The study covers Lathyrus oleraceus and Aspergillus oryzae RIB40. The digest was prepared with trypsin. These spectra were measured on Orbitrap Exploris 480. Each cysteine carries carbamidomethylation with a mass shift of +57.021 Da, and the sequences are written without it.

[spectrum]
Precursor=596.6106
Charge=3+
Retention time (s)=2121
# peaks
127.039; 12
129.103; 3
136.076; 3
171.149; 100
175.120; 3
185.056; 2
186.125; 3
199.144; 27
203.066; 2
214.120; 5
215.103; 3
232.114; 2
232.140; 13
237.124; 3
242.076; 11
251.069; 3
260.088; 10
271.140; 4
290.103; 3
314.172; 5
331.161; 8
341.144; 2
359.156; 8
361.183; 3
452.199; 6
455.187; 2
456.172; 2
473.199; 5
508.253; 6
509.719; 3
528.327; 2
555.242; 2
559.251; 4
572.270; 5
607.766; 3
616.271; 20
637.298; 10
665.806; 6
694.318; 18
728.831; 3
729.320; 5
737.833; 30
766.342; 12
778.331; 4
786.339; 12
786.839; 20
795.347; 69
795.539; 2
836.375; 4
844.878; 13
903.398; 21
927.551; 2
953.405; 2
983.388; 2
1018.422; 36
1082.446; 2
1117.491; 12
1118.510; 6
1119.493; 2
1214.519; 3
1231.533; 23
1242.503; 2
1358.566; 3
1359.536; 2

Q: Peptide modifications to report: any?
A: Yes, report oxidation on M9.

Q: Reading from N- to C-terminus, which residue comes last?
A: R, that is, arginine.

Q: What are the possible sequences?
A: {"VVDEINQGM(ox)DPRNER": "90%"}

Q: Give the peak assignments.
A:
| m/z | ion |
|---|---|
| 175.12 | y1+ |
| 1118.51 | y9+ |
| 737.83 | y12++ |
| 795.35 | y13++ |
| 844.88 | y14++ |
| 199.14 | b2+ |
| 314.17 | b3+ |
| 1117.49 | b10+ |
| 1214.52 | b11+ |
| 607.77 | y10-H2O++ |
| 728.83 | y12-H2O++ |
| 729.32 | y12-NH3++ |
| 786.34 | y13-H2O++ |
| 786.84 | y13-NH3++ |
| 836.38 | y14-NH3++ |
| 171.15 | a2+ |
| 215.10 | int VD |

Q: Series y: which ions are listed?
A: y1, y9, y12, y13 and y14.

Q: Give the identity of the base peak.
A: m/z 171.149 is assigned as a2+, that is, the first 2 residues (VV), charge 1+, minus CO.